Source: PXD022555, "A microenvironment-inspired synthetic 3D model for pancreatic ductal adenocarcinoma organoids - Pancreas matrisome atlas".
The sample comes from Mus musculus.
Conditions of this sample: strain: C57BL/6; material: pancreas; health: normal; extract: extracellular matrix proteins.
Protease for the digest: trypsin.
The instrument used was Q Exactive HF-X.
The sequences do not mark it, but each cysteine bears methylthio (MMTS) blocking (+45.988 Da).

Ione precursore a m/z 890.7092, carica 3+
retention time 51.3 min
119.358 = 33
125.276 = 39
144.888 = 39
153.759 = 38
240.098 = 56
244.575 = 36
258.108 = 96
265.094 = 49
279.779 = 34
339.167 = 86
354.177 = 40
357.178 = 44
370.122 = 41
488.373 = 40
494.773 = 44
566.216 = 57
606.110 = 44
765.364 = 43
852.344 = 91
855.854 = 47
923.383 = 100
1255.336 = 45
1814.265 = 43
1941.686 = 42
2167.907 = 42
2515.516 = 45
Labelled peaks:
y5+	566.216
y8+	852.344
y9+	923.383
b2+	258.108
b3+	357.178
b2-H2O+	240.098
b3-H2O+	339.167
int. PAGQ	354.177
Peptide call: EQVLPAGQIVNCDCNAAGTQGNACR 0.60
Neutral mass: 2669.106 Da